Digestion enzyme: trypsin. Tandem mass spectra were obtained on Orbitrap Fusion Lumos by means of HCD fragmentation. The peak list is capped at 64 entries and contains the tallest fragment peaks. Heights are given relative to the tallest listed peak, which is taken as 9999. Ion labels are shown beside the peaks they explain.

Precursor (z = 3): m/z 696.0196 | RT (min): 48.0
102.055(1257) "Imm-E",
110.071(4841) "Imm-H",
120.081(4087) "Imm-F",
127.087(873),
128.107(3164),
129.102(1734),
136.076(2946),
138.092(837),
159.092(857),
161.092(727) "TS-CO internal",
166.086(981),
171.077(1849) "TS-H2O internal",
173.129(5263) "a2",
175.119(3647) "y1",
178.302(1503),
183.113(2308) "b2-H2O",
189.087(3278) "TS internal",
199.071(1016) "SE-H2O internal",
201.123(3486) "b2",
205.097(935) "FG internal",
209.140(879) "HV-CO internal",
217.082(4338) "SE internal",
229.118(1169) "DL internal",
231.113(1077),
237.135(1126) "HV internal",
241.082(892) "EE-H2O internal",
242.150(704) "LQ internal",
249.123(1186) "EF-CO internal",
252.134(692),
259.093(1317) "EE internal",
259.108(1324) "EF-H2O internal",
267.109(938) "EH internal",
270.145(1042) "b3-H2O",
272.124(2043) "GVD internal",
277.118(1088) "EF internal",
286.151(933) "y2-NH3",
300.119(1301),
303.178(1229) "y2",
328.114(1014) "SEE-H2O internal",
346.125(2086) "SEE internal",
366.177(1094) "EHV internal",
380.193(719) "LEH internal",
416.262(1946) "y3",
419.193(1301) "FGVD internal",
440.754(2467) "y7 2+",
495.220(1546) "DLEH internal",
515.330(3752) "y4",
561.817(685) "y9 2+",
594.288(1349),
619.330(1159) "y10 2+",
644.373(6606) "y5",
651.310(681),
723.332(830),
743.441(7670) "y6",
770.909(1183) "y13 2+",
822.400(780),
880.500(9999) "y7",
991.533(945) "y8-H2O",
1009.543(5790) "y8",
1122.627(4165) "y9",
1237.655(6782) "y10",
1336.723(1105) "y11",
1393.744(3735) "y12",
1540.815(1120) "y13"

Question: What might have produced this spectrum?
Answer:
- VTSEEFGVDLEHVEVLQR	confident, 99%

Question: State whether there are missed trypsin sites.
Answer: None.

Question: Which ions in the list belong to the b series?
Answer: b2.

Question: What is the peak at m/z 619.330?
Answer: What appears at m/z 619.330 is y10 2+, namely the last 10 residues (DLEHVEVLQR), charge 2+.